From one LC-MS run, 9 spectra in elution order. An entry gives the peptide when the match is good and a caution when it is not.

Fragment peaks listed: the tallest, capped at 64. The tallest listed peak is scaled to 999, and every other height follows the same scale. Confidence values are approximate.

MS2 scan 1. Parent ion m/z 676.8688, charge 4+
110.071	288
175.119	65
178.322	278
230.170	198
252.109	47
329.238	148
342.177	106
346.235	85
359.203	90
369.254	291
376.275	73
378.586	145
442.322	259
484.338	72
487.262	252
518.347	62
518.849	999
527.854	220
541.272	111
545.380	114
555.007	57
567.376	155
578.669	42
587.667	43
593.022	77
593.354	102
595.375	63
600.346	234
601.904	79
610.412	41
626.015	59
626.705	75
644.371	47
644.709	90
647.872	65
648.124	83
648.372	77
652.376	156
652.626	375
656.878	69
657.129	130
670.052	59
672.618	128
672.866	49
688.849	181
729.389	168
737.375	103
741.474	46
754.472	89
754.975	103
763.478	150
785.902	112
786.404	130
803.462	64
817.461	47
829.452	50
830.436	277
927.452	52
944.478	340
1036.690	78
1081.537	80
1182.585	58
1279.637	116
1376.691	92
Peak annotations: 175.119 [y1], 359.203 [y3], 487.262 [y5], 600.346 [y6], 729.389 [y7], 830.436 [y8], 944.478 [y9], 1081.537 [y10], 541.272 [y10(2+)], 329.238 [b1], 442.322 [b2], 610.412 [b4], 484.338 [b5(2+)], 527.854 [b6(2+)], 587.667 [b12(3+)], 342.177 [y3-NH3], 927.452 [y9-NH3], 1036.690 [b6-H2O], 518.849 [b6-H2O(2+)], 567.376 [b7-H2O(2+)], 763.478 [b11-H3PO4(2+)], 803.462 [b11-H2O(2+)], 652.376 [parent-H3PO4(4+)], 672.618 [parent-NH3(4+)], 252.109 [internal-HN], 110.071 [imm. H], 230.170 [whole tag], 652.626 [parent-H3PO4(4+)+i], 672.866 [parent-NH3(4+)+i]
Match: [TMT6plex]-VIPAK[TMT6plex]SPPPPT[Phospho]HNTQ[Deamidated]LGAPSR
Confidence in the match: fairly confident
Organism: Mus musculus

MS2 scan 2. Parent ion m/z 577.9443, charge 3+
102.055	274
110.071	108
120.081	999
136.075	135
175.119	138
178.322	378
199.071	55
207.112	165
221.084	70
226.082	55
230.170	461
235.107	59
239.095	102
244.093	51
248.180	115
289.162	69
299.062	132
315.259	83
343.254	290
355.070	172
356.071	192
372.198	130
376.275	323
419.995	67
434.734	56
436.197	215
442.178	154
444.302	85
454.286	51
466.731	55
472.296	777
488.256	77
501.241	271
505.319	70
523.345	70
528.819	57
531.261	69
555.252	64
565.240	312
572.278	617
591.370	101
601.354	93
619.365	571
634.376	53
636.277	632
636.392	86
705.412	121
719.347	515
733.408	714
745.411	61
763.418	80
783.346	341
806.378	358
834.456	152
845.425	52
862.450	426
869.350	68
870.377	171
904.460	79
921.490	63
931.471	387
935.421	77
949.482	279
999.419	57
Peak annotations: 175.119 [y1], 289.162 [y2], 436.197 [y3], 565.240 [y4], 636.277 [y5], 783.346 [y6], 870.377 [y7], 999.419 [y8], 343.254 [b1], 472.296 [b2], 619.365 [b3], 733.408 [b4], 862.450 [b5], 949.482 [b6], 372.198 [y3-CH4SO], 501.241 [y4-CH4SO], 572.278 [y5-CH4SO], 719.347 [y6-CH4SO], 806.378 [y7-CH4SO], 935.421 [y8-CH4SO], 454.286 [b2-H2O], 601.354 [b3-H2O], 845.425 [b5-NH3], 931.471 [b6-H2O], 315.259 [a1], 444.302 [a2], 591.370 [a3], 705.412 [a4], 834.456 [a5], 921.490 [a6], 207.112 [internal-SF-CO], 226.082 [internal-NE-H2O], 235.107 [internal-SF], 244.093 [internal-NE], 102.055 [imm. E], 120.081 [imm. F], 230.170 [whole tag]
Match: [TMT6plex]-IQ[Deamidated]FNESFAEM[Oxidation]NR
Confidence in the match: confident
Organism: Mus musculus

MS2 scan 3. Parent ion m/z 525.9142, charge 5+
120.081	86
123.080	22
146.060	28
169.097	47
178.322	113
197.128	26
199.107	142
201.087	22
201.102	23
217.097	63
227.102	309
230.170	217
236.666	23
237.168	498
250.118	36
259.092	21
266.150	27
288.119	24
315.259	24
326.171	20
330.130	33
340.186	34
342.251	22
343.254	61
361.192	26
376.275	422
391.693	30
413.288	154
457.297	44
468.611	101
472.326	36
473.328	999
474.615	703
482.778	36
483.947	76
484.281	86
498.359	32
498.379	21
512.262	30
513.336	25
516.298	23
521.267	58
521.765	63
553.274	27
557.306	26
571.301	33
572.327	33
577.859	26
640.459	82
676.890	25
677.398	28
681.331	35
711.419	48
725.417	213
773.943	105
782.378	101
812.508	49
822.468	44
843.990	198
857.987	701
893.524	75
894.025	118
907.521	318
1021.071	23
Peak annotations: 376.275 [y1], 473.328 [y2], 237.168 [y2(2+)], 812.508 [y5], 343.254 [b1], 640.459 [b4], 513.336 [b7(2+)], 577.859 [b8(2+)], 676.890 [b10(2+)], 725.417 [b11(2+)], 773.943 [b12(2+)], 822.468 [b13(2+)], 857.987 [b14(2+)], 907.521 [b15(2+)], 315.259 [a1], 169.097 [internal-PA], 197.128 [internal-VP], 199.107 [internal-PE-CO], 227.102 [internal-PE], 259.092 [internal-EE], 266.150 [internal-PPA], 326.171 [internal-VPE], 340.186 [internal-PEI], 230.170 [whole tag], 677.398 [b10(2+)+i]
Match: [TMT6plex]-IAIITQREES[Dehydrated]PPPAVPEIPK[TMT6plex]
Confidence in the match: leaning
Lower-ranked matches: [TMT6plex]-IAIITQREE[Dehydrated]SPPPAVPEIPK[TMT6plex] (doubtful)
The site of the modification is ambiguous.
Organism: Mus musculus

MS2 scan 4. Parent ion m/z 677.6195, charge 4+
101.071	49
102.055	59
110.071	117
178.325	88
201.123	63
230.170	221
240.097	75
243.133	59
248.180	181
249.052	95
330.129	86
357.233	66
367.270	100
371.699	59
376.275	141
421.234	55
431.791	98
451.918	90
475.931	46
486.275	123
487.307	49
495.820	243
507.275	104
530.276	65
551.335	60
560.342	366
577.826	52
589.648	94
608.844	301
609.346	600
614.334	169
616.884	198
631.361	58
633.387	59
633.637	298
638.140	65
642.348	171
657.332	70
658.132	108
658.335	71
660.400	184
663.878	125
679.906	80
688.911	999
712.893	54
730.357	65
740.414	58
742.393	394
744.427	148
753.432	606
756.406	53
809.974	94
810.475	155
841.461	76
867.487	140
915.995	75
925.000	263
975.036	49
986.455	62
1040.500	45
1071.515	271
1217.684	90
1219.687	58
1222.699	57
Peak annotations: 376.275 [y1], 367.270 [y2(2+)], 431.791 [y3(2+)], 495.820 [y4(2+)], 560.342 [y5(2+)], 616.884 [y6(2+)], 660.400 [y7(2+)], 487.307 [y4-NH3(2+)], 551.335 [y5-H2O(2+)], 1040.500 [b7-H2O], 101.071 [imm. Q], 102.055 [imm. E], 230.170 [whole tag]
Match: [TMT6plex]-LEQQ[Deamidated]VDDLESSLEQEK[TMT6plex]K[TMT6plex] via the M+1 peak
Confidence in the match: doubtful
Lower-ranked matches: [TMT6plex]-LEQ[Deamidated]QVDDLESSLEQEK[TMT6plex]K[TMT6plex] via the M+1 peak (doubtful); [TMT6plex]-LEQQVDDLESSLEQEK[TMT6plex]K[TMT6plex] via the M+2 peak (doubtful)
The 1 Da shift has two readings: isotope or deamidation.

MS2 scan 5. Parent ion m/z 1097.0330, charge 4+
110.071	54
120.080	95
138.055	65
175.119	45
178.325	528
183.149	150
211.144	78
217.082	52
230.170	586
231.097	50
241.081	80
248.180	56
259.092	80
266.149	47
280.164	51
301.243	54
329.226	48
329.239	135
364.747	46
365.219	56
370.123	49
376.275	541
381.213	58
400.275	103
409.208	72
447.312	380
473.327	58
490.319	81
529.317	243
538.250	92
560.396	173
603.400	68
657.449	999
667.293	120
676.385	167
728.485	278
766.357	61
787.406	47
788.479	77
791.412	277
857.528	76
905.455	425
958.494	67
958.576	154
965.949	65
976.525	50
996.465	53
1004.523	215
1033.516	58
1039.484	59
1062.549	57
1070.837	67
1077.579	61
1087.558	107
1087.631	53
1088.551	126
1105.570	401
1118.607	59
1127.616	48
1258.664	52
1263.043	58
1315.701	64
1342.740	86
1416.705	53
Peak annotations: 376.275 [y1], 447.312 [y2], 560.396 [y3], 657.449 [y4], 329.226 [y4(2+)], 728.485 [y5], 364.747 [y5(2+)], 857.528 [y6], 958.576 [y7], 1342.740 [y11], 329.239 [b1], 400.275 [b2], 529.317 [b3], 676.385 [b4], 791.412 [b5], 905.455 [b6], 1004.523 [b7], 1087.558 [b8-H3PO4], 301.243 [a1], 976.525 [a7], 183.149 [internal-PL-CO], 211.144 [internal-PL], 231.097 [internal-ET], 241.081 [internal-EE-H2O], 259.092 [internal-EE], 120.080 [imm. F], 230.170 [whole tag]
Match: [TMT6plex]-VAEFN[Deamidated]NVT[Phospho]PLS[Phospho]EEEVTSVK[TMT6plex]DM[Oxidation]SPSAETEAPLAK[TMT6plex] via the M+1 peak
Confidence in the match: fairly confident
Organism: Mus musculus

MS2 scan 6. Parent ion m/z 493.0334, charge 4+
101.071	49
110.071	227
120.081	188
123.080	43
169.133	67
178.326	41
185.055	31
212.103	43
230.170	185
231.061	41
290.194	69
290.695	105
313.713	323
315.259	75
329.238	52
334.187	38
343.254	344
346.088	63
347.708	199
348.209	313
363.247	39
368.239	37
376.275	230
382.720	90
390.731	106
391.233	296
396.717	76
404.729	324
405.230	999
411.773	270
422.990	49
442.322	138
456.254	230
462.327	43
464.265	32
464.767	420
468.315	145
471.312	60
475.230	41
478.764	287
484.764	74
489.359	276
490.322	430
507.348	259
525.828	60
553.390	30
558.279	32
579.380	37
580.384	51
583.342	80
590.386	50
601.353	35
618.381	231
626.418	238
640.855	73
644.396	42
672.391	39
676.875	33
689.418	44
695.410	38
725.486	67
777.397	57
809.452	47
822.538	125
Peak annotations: 376.275 [y1], 489.359 [y2], 626.418 [y3], 313.713 [y3(2+)], 725.486 [y4], 363.247 [y4(2+)], 822.538 [y5], 411.773 [y5(2+)], 468.315 [y6(2+)], 525.828 [y7(2+)], 583.342 [y8(2+)], 640.855 [y9(2+)], 343.254 [b1], 490.322 [b2], 618.381 [b3], 689.418 [b4], 601.353 [b3-NH3], 672.391 [b4-NH3], 315.259 [a1], 462.327 [a2], 590.386 [a3], 231.061 [internal-DN[Deamidated]], 334.187 [internal-PVH], 346.088 [internal-DN[Deamidated]D], 101.071 [imm. Q], 110.071 [imm. H], 120.081 [imm. F], 230.170 [whole tag]
Match: [TMT6plex]-LFQADN[Deamidated]DLPVHLK[TMT6plex]
Confidence in the match: confident
Organism: Mus musculus

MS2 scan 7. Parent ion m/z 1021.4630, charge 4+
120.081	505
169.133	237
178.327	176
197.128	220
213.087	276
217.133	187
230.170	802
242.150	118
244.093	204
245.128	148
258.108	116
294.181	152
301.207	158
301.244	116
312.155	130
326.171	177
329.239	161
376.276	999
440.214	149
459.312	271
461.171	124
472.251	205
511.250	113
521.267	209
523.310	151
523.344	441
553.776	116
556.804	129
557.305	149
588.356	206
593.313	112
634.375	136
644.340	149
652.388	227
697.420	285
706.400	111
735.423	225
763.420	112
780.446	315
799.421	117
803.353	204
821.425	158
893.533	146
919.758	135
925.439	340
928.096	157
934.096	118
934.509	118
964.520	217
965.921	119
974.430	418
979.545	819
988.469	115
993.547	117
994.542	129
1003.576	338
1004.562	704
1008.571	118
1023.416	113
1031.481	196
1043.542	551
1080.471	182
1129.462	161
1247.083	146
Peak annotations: 376.276 [y1], 523.310 [y2], 799.421 [y4], 1043.542 [y6], 553.776 [b7(2+)], 1023.416 [b15(2+)], 1129.462 [b17(2+)], 459.312 [y2-CH4SO], 588.356 [y3-CH4SO], 735.423 [y4-CH4SO], 979.545 [y6-CH4SO], 697.420 [b4-H3PO4], 893.533 [b6-H3PO4], 1008.571 [b7-H3PO4], 803.353 [b12-H3PO4(2+)], 974.430 [b15-H3PO4(2+)], 1080.471 [b17-H3PO4(2+)], 312.155 [internal-PVD], 326.171 [internal-PVE], 440.214 [internal-VQDP], 511.250 [internal-PVENA], 120.081 [imm. F], 230.170 [whole tag]
Match: [TMT6plex]-LERS[Phospho]PVDES[Phospho]GDEVQDPDVPVENATAPFFEM[Oxidation]K[TMT6plex] via the M+1 peak
Confidence in the match: leaning
Lower-ranked matches: [TMT6plex]-LERS[Phospho]PVDES[Phospho]GDEVQDPDVPVEN[Deamidated]ATAPFFEM[Oxidation]K[TMT6plex] (doubtful)
The 1 Da shift has two readings: isotope or deamidation.

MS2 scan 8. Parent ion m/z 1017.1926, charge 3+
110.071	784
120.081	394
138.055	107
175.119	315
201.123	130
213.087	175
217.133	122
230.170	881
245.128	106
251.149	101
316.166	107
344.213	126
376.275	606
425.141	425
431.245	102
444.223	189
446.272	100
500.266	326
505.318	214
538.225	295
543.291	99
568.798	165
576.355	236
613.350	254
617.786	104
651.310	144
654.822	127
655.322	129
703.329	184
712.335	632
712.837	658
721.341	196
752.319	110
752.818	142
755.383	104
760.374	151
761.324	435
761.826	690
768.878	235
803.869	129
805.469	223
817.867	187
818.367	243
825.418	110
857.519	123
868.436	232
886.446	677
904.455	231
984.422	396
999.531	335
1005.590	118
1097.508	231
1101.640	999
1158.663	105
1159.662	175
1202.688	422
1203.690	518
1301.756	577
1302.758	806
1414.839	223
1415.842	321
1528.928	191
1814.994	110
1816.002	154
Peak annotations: 175.119 [y1], 446.272 [y4], 857.519 [y8], 1101.640 [y10], 1202.688 [y11], 1301.756 [y12], 1414.839 [y13], 1814.994 [y17], 344.213 [b1], 431.245 [b2], 984.422 [b7], 1097.508 [b8], 617.786 [b9(2+)], 761.324 [b12(2+)], 817.867 [b13(2+)], 500.266 [b3-H3PO4], 613.350 [b4-H3PO4], 886.446 [b7-H3PO4], 999.531 [b8-H3PO4], 568.798 [b9-H3PO4(2+)], 654.822 [b11-H3PO4(2+)], 712.335 [b12-H3PO4(2+)], 752.319 [b12-H2O(2+)], 768.878 [b13-H3PO4(2+)], 825.418 [b14-H3PO4(2+)], 201.123 [internal-VT], 217.133 [internal-PF-CO], 245.128 [internal-PF], 251.149 [internal-IH], 316.166 [internal-PFA], 425.141 [internal-HGDD], 444.223 [internal-PFAQ], 543.291 [internal-PFAQV], 110.071 [imm. H], 120.081 [imm. F], 230.170 [whole tag], 655.322 [b11-H3PO4(2+)+i], 712.837 [b12-H3PO4(2+)+i], 752.818 [b12-H2O(2+)+i], 761.826 [b12(2+)+i], 818.367 [b13(2+)+i], 1203.690 [y11+i], 1302.758 [y12+i], 1415.842 [y13+i], 1816.002 [y17+i]
Match: [TMT6plex]-NSS[Phospho]IASDIHGDDLIVTPFAQVLASLR via the M+1 peak
Confidence in the match: fairly confident
Organism: Mus musculus

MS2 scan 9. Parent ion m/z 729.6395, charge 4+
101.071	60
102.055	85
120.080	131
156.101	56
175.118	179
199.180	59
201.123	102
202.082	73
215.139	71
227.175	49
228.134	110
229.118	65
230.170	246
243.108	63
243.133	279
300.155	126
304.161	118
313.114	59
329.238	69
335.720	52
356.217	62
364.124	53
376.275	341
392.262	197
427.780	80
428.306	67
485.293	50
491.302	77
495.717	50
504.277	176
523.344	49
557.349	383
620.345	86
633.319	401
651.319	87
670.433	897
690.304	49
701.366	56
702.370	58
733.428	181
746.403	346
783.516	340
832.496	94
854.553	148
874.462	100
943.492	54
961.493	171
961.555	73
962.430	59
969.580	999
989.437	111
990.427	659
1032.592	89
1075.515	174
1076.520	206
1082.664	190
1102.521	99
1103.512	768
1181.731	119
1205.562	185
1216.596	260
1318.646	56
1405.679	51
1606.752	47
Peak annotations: 175.118 [y1], 304.161 [y2], 504.277 [y3], 633.319 [y4], 746.403 [y5], 874.462 [y6], 961.493 [y7], 1076.520 [y8], 1205.562 [y9], 1318.646 [y10], 1405.679 [y11], 1606.752 [y13], 329.238 [b1], 428.306 [b2], 557.349 [b3], 670.433 [b4], 783.516 [b5], 854.553 [b6], 969.580 [b7], 1082.664 [b8], 1181.731 [b9], 651.319 [y10-NH3(2+)], 199.180 [internal-LL-CO], 201.123 [internal-SL], 202.082 [internal-NS], 215.139 [internal-EL-CO], 227.175 [internal-LL], 228.134 [internal-VQ], 229.118 [internal-VE], 243.108 [internal-QN], 243.133 [internal-EL], 300.155 [internal-LAD], 356.217 [internal-ELL], 101.071 [imm. Q], 102.055 [imm. E], 230.170 [whole tag]
Match: [TMT6plex]-VVELLADIVQNSSLEDSQIEK[Lactyl]ER
Confidence in the match: leaning

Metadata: organism=Mus musculus. The peptides come from proteins digested with trypsin. Acquisition was done on Orbitrap Fusion Lumos.